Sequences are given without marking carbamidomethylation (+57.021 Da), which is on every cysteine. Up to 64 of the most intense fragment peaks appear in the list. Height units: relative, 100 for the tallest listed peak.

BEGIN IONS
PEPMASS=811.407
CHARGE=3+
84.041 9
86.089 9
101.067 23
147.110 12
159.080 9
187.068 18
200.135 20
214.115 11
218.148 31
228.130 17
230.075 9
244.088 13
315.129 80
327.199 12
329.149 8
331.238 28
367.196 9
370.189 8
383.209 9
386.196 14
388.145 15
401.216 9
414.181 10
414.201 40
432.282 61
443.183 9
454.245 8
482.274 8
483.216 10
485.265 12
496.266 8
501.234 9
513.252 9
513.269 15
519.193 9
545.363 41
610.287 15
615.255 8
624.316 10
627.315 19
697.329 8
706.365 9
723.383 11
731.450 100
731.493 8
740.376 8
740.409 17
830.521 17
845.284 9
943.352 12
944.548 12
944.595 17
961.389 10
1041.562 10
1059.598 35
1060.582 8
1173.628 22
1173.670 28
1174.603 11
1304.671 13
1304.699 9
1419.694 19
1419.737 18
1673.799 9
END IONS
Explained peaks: {"y1": 147.11, "y2": 218.15, "y3": 331.24, "y4": 432.28, "y5": 545.36, "y6": 731.45, "y7": 830.52, "y8": 944.55, "y9": 1059.60, "y10": 1173.63, "y11": 1304.67, "y12": 1419.69, "y19+++": 706.37, "b2": 187.07, "b3": 315.13, "b4": 414.20, "b5": 513.27, "b6": 627.32, "y2-NH3++": 101.07, "y9-H2O": 1041.56, "y15-H2O": 1673.80, "b6-NH3": 610.29, "ND internal": 230.08, "DNV internal": 329.15, "WLT-H2O internal": 383.21, "GSQD internal": 388.15, "WLT internal": 401.22}
Assignment: GEQVVNIGSQDMNDNVWLTLAK as its M+1 isotope
Certainty: highly likely
Share of listed intensity explained: 62%
Neutral mass: 2431.199 Da (M+1 peak)
Residues whose order the peaks leave open: G1-E2, I7-Q10

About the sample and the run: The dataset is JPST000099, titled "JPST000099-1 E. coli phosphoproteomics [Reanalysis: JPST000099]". Sample from Escherichia coli. Experimental condition: extract: phosphopeptide enrichment. Protein cleavage by trypsin. Data acquired on TripleTOF 5600.